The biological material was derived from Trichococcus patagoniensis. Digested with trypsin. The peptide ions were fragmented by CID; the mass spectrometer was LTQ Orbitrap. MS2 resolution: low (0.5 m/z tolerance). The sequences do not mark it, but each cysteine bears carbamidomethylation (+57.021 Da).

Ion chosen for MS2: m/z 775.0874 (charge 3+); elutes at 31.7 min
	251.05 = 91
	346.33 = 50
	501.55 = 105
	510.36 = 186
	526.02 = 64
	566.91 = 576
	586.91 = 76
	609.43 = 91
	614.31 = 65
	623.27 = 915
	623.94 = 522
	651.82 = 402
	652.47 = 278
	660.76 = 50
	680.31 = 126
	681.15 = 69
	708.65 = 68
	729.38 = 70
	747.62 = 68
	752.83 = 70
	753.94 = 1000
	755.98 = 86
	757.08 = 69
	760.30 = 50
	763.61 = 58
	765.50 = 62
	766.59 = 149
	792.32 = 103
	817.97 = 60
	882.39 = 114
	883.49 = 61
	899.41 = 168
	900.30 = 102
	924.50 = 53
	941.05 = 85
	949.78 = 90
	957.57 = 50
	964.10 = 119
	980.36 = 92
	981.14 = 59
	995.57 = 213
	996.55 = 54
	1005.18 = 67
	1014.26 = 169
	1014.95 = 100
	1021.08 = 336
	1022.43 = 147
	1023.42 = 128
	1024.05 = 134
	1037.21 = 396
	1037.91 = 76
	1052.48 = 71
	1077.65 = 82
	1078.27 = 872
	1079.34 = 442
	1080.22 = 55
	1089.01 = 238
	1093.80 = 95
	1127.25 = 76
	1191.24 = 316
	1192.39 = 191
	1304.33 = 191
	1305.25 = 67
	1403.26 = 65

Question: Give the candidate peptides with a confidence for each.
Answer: HLLNKADKVLIGGGM(ox)AYTFMK
Certainty: 99%

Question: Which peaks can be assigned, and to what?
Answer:
526.02,y4
760.30,y6
964.10,y8
1021.08,y9
1078.27,y10
1191.24,y11
1304.33,y12
652.47,y12^2
1403.26,y13
766.59,y14^2
980.36,y18^2
1037.21,y19^2
1093.80,y20^2
729.38,y20^3
251.05,b2
792.32,b7
510.36,b9^2
566.91,b10^2
623.27,b11^2
651.82,b12^2
680.31,b13^2
708.65,b14^2
817.97,b16^2
899.41,b17^2
949.78,b18^2
1089.01,b20^2
614.31,b11-18^2
1014.26,b19-18^2
1079.34,y10 M+1
1192.39,y11 M+1
1305.25,y12 M+1